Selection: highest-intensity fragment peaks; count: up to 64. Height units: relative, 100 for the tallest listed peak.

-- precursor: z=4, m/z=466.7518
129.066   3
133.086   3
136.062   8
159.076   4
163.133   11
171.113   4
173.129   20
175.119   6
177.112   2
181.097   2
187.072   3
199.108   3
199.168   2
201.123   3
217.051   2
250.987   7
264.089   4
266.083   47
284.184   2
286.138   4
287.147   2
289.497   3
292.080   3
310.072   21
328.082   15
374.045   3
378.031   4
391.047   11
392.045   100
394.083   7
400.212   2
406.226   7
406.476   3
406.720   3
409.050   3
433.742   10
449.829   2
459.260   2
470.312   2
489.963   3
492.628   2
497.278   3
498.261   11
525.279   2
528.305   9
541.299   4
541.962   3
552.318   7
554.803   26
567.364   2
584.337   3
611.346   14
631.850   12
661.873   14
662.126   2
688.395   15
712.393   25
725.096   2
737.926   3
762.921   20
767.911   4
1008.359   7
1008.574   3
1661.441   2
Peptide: GANPTTTLLEHLRGPMR - near certain
Formula: C79H134N26O24S
Theoretical neutral mass: 1862.9785 Da
Bond coverage: 10 of 16
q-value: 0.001
Protein match: Xanthine dehydrogenase small subunit (CCNA_02702, A0A0H3CB95)
Location: 18-34
Species: Caulobacter vibrioides
Precursor neutral mass: 1862.978 Da
Order taken from the database: G1-A2, H11-M16
Matched peaks:
175.119 → y1
433.742 → y7++
289.497 → y7+++
498.261 → y8++
554.803 → y9++
611.346 → y10++
661.873 → y11++
712.393 → y12++
762.921 → y13++
541.299 → y14+++
406.226 → y14++++
129.066 → b2
406.476 → y14++++ iso1

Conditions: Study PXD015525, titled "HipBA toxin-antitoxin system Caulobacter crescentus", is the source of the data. The sample material stems from Caulobacter vibrioides NA1000. The study examines three hipBA toxin-antitoxin modules in Caulobacter crescentus and their role in antibiotic persistence and phosphorylation of aminoacyl-tRNA synthetases. These runs are an initial phosphoproteome of unstressed wild-type NA1000 in exponential growth, analysed as strong cation exchange fractions enriched for phosphopeptides. The sample: strain: NA1000; material: cells; genotype: wild type; time: exponential phase; medium: PYE; extract: SCX fraction, IMAC phosphopeptide enrichment. The enzyme used for digestion was trypsin. Spectra were acquired by HCD fragmentation; the instrument was Q Exactive.